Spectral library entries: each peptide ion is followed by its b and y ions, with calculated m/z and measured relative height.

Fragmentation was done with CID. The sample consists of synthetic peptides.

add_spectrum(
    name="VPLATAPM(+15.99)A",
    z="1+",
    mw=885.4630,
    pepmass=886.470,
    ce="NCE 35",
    moz=[334.143, 381.250, 405.180, 482.297, 506.228, 553.334, 577.265, 650.387, 690.349, 787.402, 797.423],
    intensity=[48.0, 3.0, 9.0, 6.0, 5.0, 100.0, 6.0, 1.0, 3.0, 5.0, 13.0],
    label=["y3", "b4", "y4", "b5", "y5", "b6", "y6", "b7", "y7", "y8", "b8"]
)

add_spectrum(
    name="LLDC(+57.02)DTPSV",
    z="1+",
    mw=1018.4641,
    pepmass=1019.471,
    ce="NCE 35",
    moz=[302.171, 342.202, 403.219, 502.233, 617.260, 678.276, 718.308, 793.303, 815.360, 902.392],
    intensity=[3.0, 2.0, 5.0, 4.0, 11.0, 4.0, 100.0, 8.0, 4.0, 13.0],
    label=["y3", "b3", "y4", "b4", "b5", "y6", "b6", "y7", "b7", "b8"]
)

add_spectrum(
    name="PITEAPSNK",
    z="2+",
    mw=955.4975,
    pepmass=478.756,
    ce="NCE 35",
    moz=[211.144, 312.192, 441.234, 445.241, 512.271, 516.278, 645.320, 746.368, 810.399, 859.452],
    intensity=[20.0, 6.0, 8.0, 17.0, 7.0, 15.0, 13.0, 100.0, 1.0, 6.0],
    label=["b2", "b3", "b4", "y4", "b5", "y5", "y6", "y7", "b8", "y8"]
)

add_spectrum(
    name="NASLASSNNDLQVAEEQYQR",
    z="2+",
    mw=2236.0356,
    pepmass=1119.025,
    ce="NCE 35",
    moz=[457.241, 466.241, 544.273, 594.299, 631.305, 723.342, 745.348, 852.385, 859.390, 890.908, 923.422, 926.427, 974.417, 982.969, 1022.490, 1026.485, 1062.004, 1087.501, 1150.549, 1215.560, 1263.633, 1314.628, 1378.660, 1385.666, 1492.703, 1514.708, 1606.746, 1643.751, 1693.778, 1771.809, 1780.810, 1851.847, 1934.873],
    intensity=[3.0, 10.0, 2.0, 16.0, 1.0, 32.0, 2.0, 49.0, 3.0, 3.0, 100.0, 8.0, 10.0, 9.0, 54.0, 8.0, 2.0, 9.0, 38.0, 13.0, 19.0, 28.0, 14.0, 12.0, 12.0, 10.0, 11.0, 7.0, 14.0, 6.0, 20.0, 9.0, 3.0],
    label=["b5", "y3", "b6", "y4", "b7", "y5", "b8", "y6", "b9", "y15++", "y7", "y16++", "b10", "y17++", "y8", "y18++", "y19++", "b11", "y9", "b12", "y10", "b13", "y11", "b14", "y12", "b15", "y13", "b16", "y14", "b17", "y15", "y16", "b18"]
)

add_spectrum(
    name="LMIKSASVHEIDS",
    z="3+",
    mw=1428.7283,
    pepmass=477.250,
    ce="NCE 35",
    moz=[221.077, 245.132, 463.203, 484.273, 536.767, 548.795, 593.309, 605.337, 644.380, 658.829, 662.850],
    intensity=[4.9, 8.6, 2.5, 1.2, 2.5, 6.2, 29.6, 24.7, 6.2, 11.1, 100.0],
    label=["y2", "b2", "y4", "b9++", "y10++", "b10++", "y11++", "b11++", "b6", "y12++", "b12++"]
)